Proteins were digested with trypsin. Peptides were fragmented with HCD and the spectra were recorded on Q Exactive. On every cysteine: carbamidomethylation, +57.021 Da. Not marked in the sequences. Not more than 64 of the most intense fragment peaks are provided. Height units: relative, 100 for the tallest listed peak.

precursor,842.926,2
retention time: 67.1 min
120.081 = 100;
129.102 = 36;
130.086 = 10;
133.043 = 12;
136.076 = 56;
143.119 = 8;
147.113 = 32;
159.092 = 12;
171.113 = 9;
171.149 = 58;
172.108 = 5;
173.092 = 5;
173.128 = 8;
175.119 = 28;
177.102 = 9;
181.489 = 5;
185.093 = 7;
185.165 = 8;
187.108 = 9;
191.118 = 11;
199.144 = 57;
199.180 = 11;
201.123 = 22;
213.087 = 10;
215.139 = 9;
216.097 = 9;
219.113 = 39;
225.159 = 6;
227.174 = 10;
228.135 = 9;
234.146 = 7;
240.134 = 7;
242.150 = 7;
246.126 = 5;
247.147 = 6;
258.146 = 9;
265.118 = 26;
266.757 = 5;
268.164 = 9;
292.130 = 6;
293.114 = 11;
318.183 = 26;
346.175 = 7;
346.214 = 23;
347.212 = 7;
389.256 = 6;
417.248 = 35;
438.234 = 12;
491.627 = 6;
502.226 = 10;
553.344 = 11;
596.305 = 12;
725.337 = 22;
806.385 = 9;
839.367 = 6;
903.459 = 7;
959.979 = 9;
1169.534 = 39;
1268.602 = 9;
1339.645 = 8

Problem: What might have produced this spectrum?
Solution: VVFAVSDLEEGTYQK, probability 99%

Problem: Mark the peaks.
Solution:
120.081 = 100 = F immonium;
129.102 = 36 = y1-H2O+;
130.086 = 10 = y1-NH3+;
133.043 = 12 = unknown;
136.076 = 56 = Y immonium;
143.119 = 8 = internal AV-CO;
147.113 = 32 = y1+;
159.092 = 12 = unknown;
171.113 = 9 = internal AV;
171.149 = 58 = a2+;
172.108 = 5 = unknown;
173.092 = 5 = unknown;
173.128 = 8 = unknown;
175.119 = 28 = unknown;
177.102 = 9 = unknown;
181.489 = 5 = unknown;
185.093 = 7 = unknown;
185.165 = 8 = unknown;
187.108 = 9 = internal VS;
191.118 = 11 = internal FA-CO;
199.144 = 57 = b2+;
199.180 = 11 = unknown;
201.123 = 22 = unknown;
213.087 = 10 = unknown;
215.139 = 9 = unknown;
216.097 = 9 = unknown;
219.113 = 39 = internal FA;
225.159 = 6 = unknown;
227.174 = 10 = unknown;
228.135 = 9 = unknown;
234.146 = 7 = unknown;
240.134 = 7 = unknown;
242.150 = 7 = unknown;
246.126 = 5 = unknown;
247.147 = 6 = internal VF;
258.146 = 9 = y2-NH3+;
265.118 = 26 = internal TY;
266.757 = 5 = unknown;
268.164 = 9 = unknown;
292.130 = 6 = internal YQ;
293.114 = 11 = unknown;
318.183 = 26 = internal VFA;
346.175 = 7 = unknown;
346.214 = 23 = b3+;
347.212 = 7 = unknown;
389.256 = 6 = a4+;
417.248 = 35 = b4+;
438.234 = 12 = y3+;
491.627 = 6 = unknown;
502.226 = 10 = unknown;
553.344 = 11 = unknown;
596.305 = 12 = y5+;
725.337 = 22 = y6+;
806.385 = 9 = unknown;
839.367 = 6 = unknown;
903.459 = 7 = unknown;
959.979 = 9 = unknown;
1169.534 = 39 = y10+;
1268.602 = 9 = y11+;
1339.645 = 8 = y12+

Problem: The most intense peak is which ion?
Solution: m/z: 120.081 | Ion: F immonium | Description: the immonium ion of phenylalanine

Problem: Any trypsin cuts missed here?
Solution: None present.

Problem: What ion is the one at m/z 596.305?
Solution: At m/z 596.305 the ion is y5+, which denotes the last 5 residues (GTYQK), charge 1+.

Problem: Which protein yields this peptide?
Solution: Ganglioside-induced differentiation-associated protein 2 (GDAP2, Q9NXN4), residues 203 to 217.